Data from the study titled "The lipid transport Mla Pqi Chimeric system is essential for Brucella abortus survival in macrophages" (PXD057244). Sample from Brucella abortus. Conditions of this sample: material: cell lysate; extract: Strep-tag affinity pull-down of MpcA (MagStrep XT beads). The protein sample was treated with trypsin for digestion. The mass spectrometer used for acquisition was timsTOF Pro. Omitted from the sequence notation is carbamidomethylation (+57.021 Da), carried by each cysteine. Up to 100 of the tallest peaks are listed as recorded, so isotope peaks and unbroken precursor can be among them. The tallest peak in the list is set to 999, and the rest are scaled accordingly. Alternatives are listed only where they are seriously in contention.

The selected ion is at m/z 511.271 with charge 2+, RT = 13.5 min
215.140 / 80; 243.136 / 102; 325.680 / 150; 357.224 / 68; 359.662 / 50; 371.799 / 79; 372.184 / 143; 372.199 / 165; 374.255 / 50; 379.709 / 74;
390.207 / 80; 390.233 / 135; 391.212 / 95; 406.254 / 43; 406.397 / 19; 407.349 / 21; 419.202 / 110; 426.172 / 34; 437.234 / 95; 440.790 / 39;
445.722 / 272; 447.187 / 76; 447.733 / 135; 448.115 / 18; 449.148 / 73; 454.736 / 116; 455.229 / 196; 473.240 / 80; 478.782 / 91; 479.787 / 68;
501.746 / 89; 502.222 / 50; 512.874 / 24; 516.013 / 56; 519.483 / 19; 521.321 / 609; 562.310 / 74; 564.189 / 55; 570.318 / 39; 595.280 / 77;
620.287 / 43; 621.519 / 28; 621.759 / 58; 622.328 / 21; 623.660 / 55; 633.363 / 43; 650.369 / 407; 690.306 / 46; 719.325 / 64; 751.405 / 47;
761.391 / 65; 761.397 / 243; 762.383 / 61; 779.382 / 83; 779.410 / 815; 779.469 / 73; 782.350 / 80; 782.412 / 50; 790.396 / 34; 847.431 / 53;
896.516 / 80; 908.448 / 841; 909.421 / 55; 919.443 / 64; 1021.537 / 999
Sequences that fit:
1. IEEEFAKR	secure
Modifications: none; Molecular formula: C45H72N12O15; Theoretical neutral mass: 1020.5240 Da; Intensity explained: 62%; Bonds covered: 7 of 7; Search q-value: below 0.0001; Taxon: Brucella abortus; Precursor neutral mass: 1020.527 Da
Marked peaks: 374.26 [y3] | 521.32 [y4] | 650.37 [y5] | 325.68 [y5 2+] | 779.41 [y6] | 390.21 [y6 2+] | 908.45 [y7] | 454.74 [y7 2+] | 243.14 [b2] | 372.18 [b3] | 719.33 [b6] | 847.43 [b7] | 357.22 [y3-NH3] | 761.40 [y6-H2O] | 762.38 [y6-NH3] | 445.72 [y7-H2O 2+] | 215.14 [a2] | 1021.54 [parent]